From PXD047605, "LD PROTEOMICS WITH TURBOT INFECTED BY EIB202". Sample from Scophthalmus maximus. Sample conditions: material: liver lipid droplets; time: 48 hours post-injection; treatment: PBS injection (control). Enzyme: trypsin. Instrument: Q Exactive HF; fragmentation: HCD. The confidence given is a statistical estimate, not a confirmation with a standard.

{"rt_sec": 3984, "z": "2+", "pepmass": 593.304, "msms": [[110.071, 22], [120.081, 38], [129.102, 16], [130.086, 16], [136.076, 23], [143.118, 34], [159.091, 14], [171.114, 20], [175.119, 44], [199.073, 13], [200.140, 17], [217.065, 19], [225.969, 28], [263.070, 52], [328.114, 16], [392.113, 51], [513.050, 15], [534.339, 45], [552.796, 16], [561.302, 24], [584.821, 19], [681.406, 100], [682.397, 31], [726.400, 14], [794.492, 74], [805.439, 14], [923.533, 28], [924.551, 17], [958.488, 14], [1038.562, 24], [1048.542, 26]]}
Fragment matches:
681.406	y5
794.492	y6
263.070	b2
392.113	b3
534.339	y4
175.119	y1
120.081	imm. F
923.533	y7
1038.562	y8
561.302	precursor-CH4SO 2+
328.114	b3-CH4SO
199.073	b2-CH4SO
Candidate: M(ox)DELFFLVR
Probability correct: 0.99
Runners-up: none
Modified residues: oxidation on M1
Calculated monoisotopic mass: 1184.5900 Da
Matched intensity: 58%
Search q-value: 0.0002
Organism: Scophthalmus maximus
Measured neutral mass: 1184.593 Da